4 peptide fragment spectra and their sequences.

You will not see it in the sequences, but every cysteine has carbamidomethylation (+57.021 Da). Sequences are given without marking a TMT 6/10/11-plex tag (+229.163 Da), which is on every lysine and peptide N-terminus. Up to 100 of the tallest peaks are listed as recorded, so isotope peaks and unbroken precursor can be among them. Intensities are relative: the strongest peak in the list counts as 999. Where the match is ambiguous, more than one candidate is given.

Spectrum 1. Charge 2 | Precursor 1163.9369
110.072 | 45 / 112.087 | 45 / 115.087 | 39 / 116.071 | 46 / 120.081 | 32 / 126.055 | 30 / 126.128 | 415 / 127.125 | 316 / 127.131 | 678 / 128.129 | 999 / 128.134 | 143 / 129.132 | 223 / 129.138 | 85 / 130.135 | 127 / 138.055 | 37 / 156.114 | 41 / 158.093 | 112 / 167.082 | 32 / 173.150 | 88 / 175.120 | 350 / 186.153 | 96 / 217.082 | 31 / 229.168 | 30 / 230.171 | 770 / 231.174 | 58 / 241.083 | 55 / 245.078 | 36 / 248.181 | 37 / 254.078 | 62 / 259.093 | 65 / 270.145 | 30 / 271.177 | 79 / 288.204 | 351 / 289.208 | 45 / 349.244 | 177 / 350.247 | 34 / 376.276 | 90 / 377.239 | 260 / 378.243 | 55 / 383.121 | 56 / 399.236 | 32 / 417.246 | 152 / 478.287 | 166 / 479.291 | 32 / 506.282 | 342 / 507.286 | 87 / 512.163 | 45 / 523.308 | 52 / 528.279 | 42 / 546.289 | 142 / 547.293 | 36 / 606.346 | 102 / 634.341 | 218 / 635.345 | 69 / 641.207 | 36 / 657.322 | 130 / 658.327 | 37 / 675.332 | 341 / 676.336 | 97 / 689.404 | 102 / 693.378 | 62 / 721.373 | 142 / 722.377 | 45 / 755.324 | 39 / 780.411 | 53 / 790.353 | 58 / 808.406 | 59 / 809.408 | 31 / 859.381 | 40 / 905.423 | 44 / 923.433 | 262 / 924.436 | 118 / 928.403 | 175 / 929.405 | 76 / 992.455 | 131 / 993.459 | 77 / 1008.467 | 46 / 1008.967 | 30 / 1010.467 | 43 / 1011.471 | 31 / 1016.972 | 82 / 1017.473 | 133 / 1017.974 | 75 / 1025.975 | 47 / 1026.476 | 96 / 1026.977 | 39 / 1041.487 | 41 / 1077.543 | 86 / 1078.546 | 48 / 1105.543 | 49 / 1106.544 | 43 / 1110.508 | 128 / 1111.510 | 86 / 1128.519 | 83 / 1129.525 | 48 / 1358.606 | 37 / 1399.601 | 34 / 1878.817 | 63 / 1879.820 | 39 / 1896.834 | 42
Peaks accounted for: 175.120 is y_1 +R | 288.204 is y_2 +L | 417.246 is y_3 +E | 546.289 is y_4 +E | 675.332 is y_5 +E | 790.353 is y_6 +D | 377.239 is b_1 +F | 506.282 is b_2 +E | 634.341 is b_3 +Q | 721.373 is b_4 +S | 808.406 is b_5 +S | 923.433 is b_6 +D | 158.093 is y_1-NH3 | 271.177 is y_2-NH3 | 399.236 is y_3-H2O | 528.279 is y_4-H2O | 657.322 is y_5-H2O | 859.381 is y_7-H3PO4 | 905.423 is b_6-H2O | 992.455 is b_7-H3PO4 | 1105.543 is b_8-H3PO4 | 349.244 is a_1 | 478.287 is a_2 | 606.346 is a_3 | 693.378 is a_4 | 780.411 is a_5 | 217.082 is internal DE-CO | 241.083 is internal EE-H2O | 245.078 is internal DE | 259.093 is internal EE | 112.087 is immonium R-NH3 | 120.081 is immonium F | 230.171 is cleaved tag | 126.128 is reporter | 127.125 is reporter | 127.131 is reporter | 128.129 is reporter | 128.134 is reporter | 129.132 is reporter | 129.138 is reporter | 130.135 is reporter | 231.174 is cleaved tag isotope | 289.208 is y_2 isotope | 350.247 is a_1 isotope | 378.243 is b_1 isotope | 479.291 is a_2 isotope | 507.286 is b_2 isotope | 547.293 is y_4 isotope | 635.345 is b_3 isotope | 658.327 is y_5-H2O isotope | 676.336 is y_5 isotope | 722.377 is b_4 isotope | 809.408 is b_5 isotope | 924.436 is b_6 isotope | 993.459 is b_7-H3PO4 isotope | 1106.544 is b_8-H3PO4 isotope
Leading candidate: FEQSSDS(ph)IS(ph)S(ph)DEEELR
How sure: very high, 99%
Other contenders: -
Error: +2.6 ppm; Explained intensity: 77%; Bond coverage: 12 of 15; Taxon: Mus musculus

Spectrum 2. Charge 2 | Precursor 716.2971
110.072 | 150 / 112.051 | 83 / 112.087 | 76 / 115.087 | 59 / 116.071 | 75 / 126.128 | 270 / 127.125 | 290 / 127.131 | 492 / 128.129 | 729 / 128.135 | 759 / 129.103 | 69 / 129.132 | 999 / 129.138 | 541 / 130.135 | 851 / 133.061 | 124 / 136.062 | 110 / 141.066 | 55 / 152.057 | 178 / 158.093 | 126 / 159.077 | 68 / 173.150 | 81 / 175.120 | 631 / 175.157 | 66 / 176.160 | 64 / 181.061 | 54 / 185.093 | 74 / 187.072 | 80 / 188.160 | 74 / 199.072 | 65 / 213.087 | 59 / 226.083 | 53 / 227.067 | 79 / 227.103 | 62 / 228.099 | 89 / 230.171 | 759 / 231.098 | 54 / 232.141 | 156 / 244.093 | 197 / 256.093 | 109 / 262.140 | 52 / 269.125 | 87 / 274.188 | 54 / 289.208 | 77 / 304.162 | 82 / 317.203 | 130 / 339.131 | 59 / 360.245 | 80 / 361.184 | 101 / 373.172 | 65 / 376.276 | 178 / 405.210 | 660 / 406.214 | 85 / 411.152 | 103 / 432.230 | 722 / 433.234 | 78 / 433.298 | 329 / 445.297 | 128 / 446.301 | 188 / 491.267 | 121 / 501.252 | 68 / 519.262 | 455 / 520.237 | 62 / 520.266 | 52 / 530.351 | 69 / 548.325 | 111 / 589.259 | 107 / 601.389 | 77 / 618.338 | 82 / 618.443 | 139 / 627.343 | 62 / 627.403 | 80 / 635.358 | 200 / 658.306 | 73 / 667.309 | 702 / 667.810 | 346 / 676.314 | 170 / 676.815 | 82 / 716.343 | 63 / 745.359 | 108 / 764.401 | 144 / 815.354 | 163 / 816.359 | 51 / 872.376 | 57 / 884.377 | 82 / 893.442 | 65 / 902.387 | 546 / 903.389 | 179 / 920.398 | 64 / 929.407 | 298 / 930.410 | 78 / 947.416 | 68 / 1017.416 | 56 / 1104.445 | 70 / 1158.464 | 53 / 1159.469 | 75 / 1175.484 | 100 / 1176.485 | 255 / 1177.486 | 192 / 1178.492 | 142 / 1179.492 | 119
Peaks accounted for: 175.120 is y_1 +R | 304.162 is y_2 +E | 405.210 is y_3 +T | 520.237 is y_4 +D | 317.203 is b_1 +S | 432.230 is b_2 +D | 519.262 is b_3 +S | 745.359 is b_5 +PE | 158.093 is y_1-NH3 | 589.259 is y_5-H3PO4 | 815.354 is y_7-H3PO4 | 902.387 is y_8-H3PO4 | 1017.416 is y_9-H3PO4 | 501.252 is b_3-H2O | 929.407 is b_7-H3PO4 | 289.208 is a_1 | 491.267 is a_3 | 667.309 is precursor-H3PO4++ | 185.093 is internal SP | 213.087 is internal TE-H2O | 227.103 is internal PE | 231.098 is internal TE | 112.087 is immonium R-NH3 | 230.171 is cleaved tag | 126.128 is reporter | 127.125 is reporter | 127.131 is reporter | 128.129 is reporter | 128.135 is reporter | 129.132 is reporter | 129.138 is reporter | 130.135 is reporter | 406.214 is y_3 isotope | 433.234 is b_2 isotope | 520.266 is b_3 isotope | 667.810 is precursor-H3PO4++ isotope | 816.359 is y_7-H3PO4 isotope | 903.389 is y_8-H3PO4 isotope | 930.410 is b_7-H3PO4 isotope
Leading candidate: SDSPES(ph)DTER
How sure: very high, 99%
Other contenders: -
Error: +2.2 ppm; Explained intensity: 66%; Bond coverage: 8 of 9; Taxon: Mus musculus

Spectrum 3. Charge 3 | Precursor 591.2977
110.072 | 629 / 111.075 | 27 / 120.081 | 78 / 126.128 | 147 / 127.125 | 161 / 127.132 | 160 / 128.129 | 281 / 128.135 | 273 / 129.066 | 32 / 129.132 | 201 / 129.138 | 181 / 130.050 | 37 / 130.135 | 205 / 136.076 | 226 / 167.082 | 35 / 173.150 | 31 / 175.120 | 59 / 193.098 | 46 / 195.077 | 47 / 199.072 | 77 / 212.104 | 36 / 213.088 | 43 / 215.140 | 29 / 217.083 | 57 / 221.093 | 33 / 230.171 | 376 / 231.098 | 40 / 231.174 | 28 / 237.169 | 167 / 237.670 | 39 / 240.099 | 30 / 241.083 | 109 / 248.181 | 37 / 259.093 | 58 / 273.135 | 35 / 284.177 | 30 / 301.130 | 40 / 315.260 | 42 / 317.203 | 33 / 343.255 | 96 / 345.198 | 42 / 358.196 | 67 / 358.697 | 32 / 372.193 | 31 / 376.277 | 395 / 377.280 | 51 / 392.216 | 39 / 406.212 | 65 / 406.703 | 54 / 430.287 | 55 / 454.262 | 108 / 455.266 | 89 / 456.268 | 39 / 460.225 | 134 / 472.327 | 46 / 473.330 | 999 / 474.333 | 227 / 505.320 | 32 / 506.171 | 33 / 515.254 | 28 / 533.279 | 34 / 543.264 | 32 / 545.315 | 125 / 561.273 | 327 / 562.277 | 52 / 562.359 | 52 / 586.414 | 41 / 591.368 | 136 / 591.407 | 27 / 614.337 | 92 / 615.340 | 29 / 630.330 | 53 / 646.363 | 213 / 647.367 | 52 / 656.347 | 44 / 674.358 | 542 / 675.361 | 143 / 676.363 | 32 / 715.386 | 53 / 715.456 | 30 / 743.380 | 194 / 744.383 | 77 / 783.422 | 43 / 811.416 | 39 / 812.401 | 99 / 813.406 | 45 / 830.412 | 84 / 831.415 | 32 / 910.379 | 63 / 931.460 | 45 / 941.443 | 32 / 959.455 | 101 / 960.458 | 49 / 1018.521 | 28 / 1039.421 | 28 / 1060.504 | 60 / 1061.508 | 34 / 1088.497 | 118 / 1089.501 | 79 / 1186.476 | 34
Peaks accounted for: 376.277 is y_1 +K | 473.330 is y_2 +P | 237.169 is y_2++ | 586.414 is y_3 +L | 715.456 is y_4 +E | 343.255 is b_1 +I | 430.287 is b_2 +S | 545.315 is b_3 +D | 1186.476 is b_8 | 614.337 is b_4-H3PO4 | 743.380 is b_5-H3PO4 | 830.412 is b_6-H3PO4 | 910.379 is b_6-H2O | 959.455 is b_7-H3PO4 | 1039.421 is b_7-H2O | 1088.497 is b_8-H3PO4 | 315.260 is a_1 | 230.171 is cleaved tag | 126.128 is reporter | 127.125 is reporter | 127.132 is reporter | 128.129 is reporter | 128.135 is reporter | 129.132 is reporter | 129.138 is reporter | 130.135 is reporter | 231.174 is cleaved tag isotope | 237.670 is y_2++ isotope | 377.280 is y_1 isotope | 474.333 is y_2 isotope | 615.340 is b_4-H3PO4 isotope | 744.383 is b_5-H3PO4 isotope | 831.415 is b_6-H3PO4 isotope | 960.458 is b_7-H3PO4 isotope | 1089.501 is b_8-H3PO4 isotope
Leading candidate: ISDS(ph)ESEELPK
How sure: high, 95%
Other contenders: -
Error: +1.0 ppm; Explained intensity: 51%; Bond coverage: 7 of 10; Taxon: Mus musculus

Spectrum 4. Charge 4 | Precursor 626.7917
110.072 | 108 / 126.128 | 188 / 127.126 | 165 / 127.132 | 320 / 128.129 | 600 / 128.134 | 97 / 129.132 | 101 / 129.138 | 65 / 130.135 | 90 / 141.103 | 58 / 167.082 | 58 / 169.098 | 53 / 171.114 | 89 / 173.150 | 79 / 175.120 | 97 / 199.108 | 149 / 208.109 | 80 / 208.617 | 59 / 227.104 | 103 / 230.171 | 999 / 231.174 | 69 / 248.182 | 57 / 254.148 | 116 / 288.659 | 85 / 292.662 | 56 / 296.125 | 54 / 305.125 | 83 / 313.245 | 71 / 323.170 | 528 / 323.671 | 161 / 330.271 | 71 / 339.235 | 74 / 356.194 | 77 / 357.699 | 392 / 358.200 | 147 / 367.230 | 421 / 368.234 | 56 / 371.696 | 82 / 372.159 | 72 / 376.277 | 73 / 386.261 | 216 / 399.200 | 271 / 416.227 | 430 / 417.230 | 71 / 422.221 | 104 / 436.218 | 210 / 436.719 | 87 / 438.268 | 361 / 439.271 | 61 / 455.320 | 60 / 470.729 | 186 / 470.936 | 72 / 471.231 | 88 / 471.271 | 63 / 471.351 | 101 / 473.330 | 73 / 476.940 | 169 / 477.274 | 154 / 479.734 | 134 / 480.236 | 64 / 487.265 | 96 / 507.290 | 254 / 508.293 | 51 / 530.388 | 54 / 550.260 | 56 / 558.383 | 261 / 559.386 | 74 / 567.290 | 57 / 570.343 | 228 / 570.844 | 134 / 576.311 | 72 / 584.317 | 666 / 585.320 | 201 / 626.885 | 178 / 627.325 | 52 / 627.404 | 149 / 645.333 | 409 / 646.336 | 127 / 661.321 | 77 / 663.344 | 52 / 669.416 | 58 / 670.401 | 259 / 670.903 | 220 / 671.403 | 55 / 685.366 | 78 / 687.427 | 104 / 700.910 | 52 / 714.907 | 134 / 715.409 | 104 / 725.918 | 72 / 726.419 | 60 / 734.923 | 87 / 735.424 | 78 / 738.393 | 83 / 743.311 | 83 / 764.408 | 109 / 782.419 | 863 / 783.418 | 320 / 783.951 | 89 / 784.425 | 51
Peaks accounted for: 175.120 is y_1 +R | 416.227 is y_4 +PGS | 208.617 is y_4++ | 487.265 is y_5 +A | 584.317 is y_6 +P | 292.662 is y_6++ | 685.366 is y_7 +T | 782.419 is y_8 +P | 570.343 is y_9++ +K | 670.401 is y_11++ +SL | 734.923 is y_12++ +E | 367.230 is b_1 +H | 438.268 is b_2 +A | 399.200 is y_4-NH3 | 567.290 is y_6-NH3 | 764.408 is y_8-H2O | 725.918 is y_12-H2O++ | 507.290 is b_3-H3PO4 | 254.148 is b_3-H3PO4++ | 339.235 is a_1 | 141.103 is internal PA-CO | 169.098 is internal PA | 171.114 is internal PT-CO | 199.108 is internal PT | 227.104 is internal PE | 323.170 is internal PAPG | 455.320 is internal KP | 471.351 is internal LK | 558.383 is internal SLK | 687.427 is internal ESLK | 110.072 is immonium H | 230.171 is cleaved tag | 126.128 is reporter | 127.126 is reporter | 127.132 is reporter | 128.129 is reporter | 128.134 is reporter | 129.132 is reporter | 129.138 is reporter | 130.135 is reporter | 231.174 is cleaved tag isotope | 368.234 is b_1 isotope | 417.230 is y_4 isotope | 439.271 is b_2 isotope | 508.293 is b_3-H3PO4 isotope | 559.386 is internal SLK isotope | 570.844 is y_9++ isotope | 585.320 is y_6 isotope | 670.903 is y_11++ isotope | 671.403 is y_11++ 2nd isotope | 726.419 is y_12-H2O++ isotope | 735.424 is y_12++ isotope | 783.418 is y_8 isotope | 784.425 is y_8 2nd isotope
Leading candidate: HAS(ph)S(ph)S(ph)PESLKPTPAPGSR
How sure: high, 95%
Other contenders: -
Error: +2.4 ppm; Explained intensity: 67%; Bond coverage: 11 of 17; Taxon: Mus musculus

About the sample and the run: Origin (species): Mus musculus.